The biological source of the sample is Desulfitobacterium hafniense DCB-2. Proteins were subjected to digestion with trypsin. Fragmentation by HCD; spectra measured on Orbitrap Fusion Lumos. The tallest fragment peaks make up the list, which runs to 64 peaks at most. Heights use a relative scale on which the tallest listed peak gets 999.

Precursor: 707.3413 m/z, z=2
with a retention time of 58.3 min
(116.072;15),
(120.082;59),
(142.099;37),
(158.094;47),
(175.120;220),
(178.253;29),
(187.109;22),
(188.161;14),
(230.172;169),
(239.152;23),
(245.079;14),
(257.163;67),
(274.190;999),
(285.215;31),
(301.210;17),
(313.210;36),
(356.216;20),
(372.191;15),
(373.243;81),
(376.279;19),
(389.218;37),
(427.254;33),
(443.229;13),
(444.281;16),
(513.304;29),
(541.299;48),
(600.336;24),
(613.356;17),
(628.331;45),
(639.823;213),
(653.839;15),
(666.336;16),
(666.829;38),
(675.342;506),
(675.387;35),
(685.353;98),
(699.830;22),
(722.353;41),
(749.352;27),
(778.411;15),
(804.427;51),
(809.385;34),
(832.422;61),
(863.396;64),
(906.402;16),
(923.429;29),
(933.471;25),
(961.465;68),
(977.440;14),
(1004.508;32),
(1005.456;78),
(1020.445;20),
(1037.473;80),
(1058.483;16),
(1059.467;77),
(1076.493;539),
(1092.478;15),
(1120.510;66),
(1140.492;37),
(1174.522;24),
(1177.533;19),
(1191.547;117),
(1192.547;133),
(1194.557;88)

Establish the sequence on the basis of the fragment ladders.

Given a precursor m/z of 707.3413 and a charge of 2+, the neutral mass equals 1412.668 Da.

The y series goes from the C-terminus, and its starting value is water plus a proton (19.018):
y1 175.120: +156.102 = R
y2 274.190: +99.070 = V
y3 389.218: +115.028 = D
y? 722.353: +333.135 = tentatively F + W, order unknown
y? 809.385: +87.032 = S
y? 923.429: +114.044 = N
y? 1037.473: +114.044 = N
Whole peptide (MH+) minus the last y ion: 376.20 = M(+15.99) with the terminal +229.16

The b series is read from the N-terminus and starts from a proton (1.007):
b? 749.352: +748.345 = residues not identified by this step
b? 1140.492: +391.140 = residues not identified by this step
What is left from the last b ion to MH+ less water: 255.17 = tentatively R + V, order unknown

Between the cleavages of b 749.352 and y 722.353, by the precursor mass: 57.02 = G
Between the cleavages of b 749.352 and y 389.218, by the precursor mass: 276.11 = tentatively E + F, order unknown

The steps fix [+229.1629]-M[+15.9949]NNSG[276.11 Da]DVR, where a mass stands for residues that they leave open.

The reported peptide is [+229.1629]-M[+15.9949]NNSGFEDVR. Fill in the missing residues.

- FE: calculated 276.111, observed 276.11
Peptide mass: 1412.656 Da (calculated).

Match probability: 0.99
Fragment matches: 120.082 -> imm. F; 158.094 -> y1-NH3; 175.120 -> y1; 230.172 -> tag ion; 257.163 -> y2-NH3; 274.190 -> y2; 372.191 -> y3-NH3; 389.218 -> y3; 427.254 -> b2-CH4SO; 541.299 -> b3-CH4SO; 628.331 -> b4-CH4SO; 675.342 -> p-CH4SO++; 685.353 -> b5-CH4SO; 722.353 -> y6; 749.352 -> b5; 809.385 -> y7; 832.422 -> b6-CH4SO; 906.402 -> y8-NH3; 923.429 -> y8; 961.465 -> b7-CH4SO; 1020.445 -> y9-NH3; 1037.473 -> y9; 1076.493 -> b8-CH4SO; 1140.492 -> b8